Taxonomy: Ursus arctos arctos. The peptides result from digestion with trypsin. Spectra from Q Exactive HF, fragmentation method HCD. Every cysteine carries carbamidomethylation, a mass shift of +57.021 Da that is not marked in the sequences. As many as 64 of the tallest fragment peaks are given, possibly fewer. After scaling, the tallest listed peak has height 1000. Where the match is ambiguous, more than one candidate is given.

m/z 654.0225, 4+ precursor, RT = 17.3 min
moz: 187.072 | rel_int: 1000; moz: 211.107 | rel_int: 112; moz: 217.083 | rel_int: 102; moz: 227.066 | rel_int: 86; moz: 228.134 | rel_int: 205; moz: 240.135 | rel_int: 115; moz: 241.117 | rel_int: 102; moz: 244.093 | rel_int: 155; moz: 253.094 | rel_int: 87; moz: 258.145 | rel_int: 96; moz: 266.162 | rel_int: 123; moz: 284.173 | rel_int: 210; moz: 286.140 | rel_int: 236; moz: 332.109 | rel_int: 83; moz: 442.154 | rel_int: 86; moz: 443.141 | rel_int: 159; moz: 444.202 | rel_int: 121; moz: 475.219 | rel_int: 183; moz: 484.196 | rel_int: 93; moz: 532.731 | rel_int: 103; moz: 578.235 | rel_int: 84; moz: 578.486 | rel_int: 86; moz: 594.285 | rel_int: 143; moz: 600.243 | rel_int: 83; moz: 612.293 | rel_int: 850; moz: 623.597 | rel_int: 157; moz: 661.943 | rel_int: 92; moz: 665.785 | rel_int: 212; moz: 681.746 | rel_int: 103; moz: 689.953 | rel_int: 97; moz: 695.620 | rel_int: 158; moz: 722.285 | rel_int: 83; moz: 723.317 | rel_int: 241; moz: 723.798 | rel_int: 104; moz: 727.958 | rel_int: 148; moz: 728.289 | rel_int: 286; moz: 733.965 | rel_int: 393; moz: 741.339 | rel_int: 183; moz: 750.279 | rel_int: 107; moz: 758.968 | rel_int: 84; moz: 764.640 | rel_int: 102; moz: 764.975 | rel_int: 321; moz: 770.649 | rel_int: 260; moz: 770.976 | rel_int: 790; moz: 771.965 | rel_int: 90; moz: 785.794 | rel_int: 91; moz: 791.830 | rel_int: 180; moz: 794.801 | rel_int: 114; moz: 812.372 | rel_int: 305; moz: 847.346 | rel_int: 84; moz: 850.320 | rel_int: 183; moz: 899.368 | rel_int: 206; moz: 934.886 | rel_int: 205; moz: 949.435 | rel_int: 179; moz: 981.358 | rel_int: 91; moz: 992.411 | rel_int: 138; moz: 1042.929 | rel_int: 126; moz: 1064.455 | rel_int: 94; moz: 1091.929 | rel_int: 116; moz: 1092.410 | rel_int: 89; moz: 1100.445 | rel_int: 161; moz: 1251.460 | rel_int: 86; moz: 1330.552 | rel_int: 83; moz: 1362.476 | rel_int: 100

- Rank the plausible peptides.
  DAVQDTDASQHDHEDHAEPACHK
How sure: almost certain

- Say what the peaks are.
  187.07  b2
217.08  int DT
228.13  int VQ
244.09  int QD
253.09  int HD
258.15  a3
266.16  y2-H2O
284.17  y2
286.14  b3
332.11  int DTD
444.20  y3
475.22  y8++
532.73  y9++
612.29  y5
623.60  y16+++
661.94  y17+++
665.79  y11++
695.62  y18+++
723.32  y6-H2O
733.97  y19+++
741.34  y6
791.83  y13++
812.37  y7
847.35  y14-NH3++
899.37  y15++
934.89  y16++
949.44  y8
992.41  y17++
1042.93  y18++
1064.46  y9
1091.93  y19-NH3++
1100.45  y19++
1330.55  y11

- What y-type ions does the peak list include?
  y2, y3, y5, y6, y7, y8, y9, y11, y13, y15, y16, y17, y18 and y19.

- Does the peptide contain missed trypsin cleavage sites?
  Zero missed sites.